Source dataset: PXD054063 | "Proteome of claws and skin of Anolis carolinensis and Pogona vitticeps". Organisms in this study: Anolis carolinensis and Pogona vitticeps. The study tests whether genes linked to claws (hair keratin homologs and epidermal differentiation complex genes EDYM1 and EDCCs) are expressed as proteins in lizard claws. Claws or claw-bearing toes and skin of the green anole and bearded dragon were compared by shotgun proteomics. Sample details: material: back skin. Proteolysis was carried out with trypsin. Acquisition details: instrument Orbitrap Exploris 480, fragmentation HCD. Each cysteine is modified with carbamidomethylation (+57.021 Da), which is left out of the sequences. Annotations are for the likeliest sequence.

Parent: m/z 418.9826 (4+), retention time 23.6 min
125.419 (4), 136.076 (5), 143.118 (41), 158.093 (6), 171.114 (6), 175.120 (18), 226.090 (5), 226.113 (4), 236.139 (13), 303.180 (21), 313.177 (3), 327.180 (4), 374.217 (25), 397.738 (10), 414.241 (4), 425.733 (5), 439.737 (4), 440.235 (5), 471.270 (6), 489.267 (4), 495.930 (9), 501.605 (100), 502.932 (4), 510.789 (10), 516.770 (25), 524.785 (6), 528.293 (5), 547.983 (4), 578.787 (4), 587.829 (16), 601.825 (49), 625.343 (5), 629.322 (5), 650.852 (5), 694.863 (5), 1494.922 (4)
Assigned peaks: 143.118 -> a2, 158.093 -> y1-NH3, 171.114 -> b2, 175.120 -> y1, 236.139 -> y5++, 303.180 -> y3, 313.177 -> y7++, 374.217 -> y4, 425.733 -> y10++, 471.270 -> y5, 489.267 -> b10++, 501.605 -> y16+++, 524.785 -> b11++, 528.293 -> y6, 601.825 -> b13++, 625.343 -> y7, 694.863 -> y15-NH3++
Best match: GLPGERGRPGAPGPAGAR
P(correct): 0.99
Modified residues: none
Formula: C70H117N27O21
Calculated mass: 1671.8917 Da
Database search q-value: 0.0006
Protein: Collagen alpha-1(I) chain isoform X1 (COL1A1, A0A6J0TM70)
Location: 295-312
Precursor neutral mass: 1671.901 Da
Order not shown by the fragments: G1-L2, P3-R8, P9-G10, G16-A17